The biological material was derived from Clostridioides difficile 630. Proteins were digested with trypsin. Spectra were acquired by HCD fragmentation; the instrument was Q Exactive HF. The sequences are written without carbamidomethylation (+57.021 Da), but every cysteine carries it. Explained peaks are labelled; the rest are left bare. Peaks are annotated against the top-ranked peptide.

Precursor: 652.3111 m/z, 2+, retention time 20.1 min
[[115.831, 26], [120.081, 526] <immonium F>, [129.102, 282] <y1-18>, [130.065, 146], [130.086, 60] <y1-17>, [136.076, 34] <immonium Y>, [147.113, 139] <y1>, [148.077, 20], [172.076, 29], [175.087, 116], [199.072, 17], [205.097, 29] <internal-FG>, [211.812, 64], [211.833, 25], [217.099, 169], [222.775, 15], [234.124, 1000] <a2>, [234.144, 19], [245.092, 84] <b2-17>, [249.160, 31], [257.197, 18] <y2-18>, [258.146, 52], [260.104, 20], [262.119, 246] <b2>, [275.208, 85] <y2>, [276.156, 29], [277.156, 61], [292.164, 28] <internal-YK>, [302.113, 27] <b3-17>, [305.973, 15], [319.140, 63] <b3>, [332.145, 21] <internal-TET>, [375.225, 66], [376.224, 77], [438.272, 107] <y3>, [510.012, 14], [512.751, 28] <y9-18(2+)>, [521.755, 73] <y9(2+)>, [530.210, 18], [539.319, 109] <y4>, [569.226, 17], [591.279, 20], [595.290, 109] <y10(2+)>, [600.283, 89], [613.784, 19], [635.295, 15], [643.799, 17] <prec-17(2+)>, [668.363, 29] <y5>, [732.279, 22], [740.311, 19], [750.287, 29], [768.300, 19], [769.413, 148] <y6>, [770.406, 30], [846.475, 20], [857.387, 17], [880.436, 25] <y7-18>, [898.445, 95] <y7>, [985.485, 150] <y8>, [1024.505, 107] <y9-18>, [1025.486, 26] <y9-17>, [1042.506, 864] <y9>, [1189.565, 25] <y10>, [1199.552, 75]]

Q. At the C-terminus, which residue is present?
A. Lysine, K.

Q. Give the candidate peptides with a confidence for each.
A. NFGSETETYKK
ID confidence: 99%
Other possibilities: n/a

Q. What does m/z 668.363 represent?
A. m/z 668.363 is assigned as y5, that is, the last 5 residues (ETYKK), charge 1+.